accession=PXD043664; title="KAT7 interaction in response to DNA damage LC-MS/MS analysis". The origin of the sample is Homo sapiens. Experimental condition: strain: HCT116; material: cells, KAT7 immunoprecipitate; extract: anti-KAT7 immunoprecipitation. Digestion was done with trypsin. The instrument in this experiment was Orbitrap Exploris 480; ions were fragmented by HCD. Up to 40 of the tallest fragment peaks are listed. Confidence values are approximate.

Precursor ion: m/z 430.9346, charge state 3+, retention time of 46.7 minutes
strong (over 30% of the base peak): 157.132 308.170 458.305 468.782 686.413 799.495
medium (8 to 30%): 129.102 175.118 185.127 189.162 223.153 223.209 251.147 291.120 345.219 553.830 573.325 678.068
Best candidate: ALAVHLLDLGLR [0.99]
Modified residues: none; Elemental formula: C59H103N17O15; Explained intensity: 87%; Species: Homo sapiens; Precursor neutral mass: 1289.782 Da; Order taken from the database: A1-L2, A3-V4, G10-L11
Explained peaks: 175.12 = y1, 345.22 = y3, 458.31 = y4, 573.33 = y5, 686.41 = y6, 799.50 = y7, 468.78 = y8++, 553.83 = y10++, 185.13 = b2, 157.13 = a2, 223.15 = int. HL-CO, 251.15 = int. HL, 308.17 = int. AVH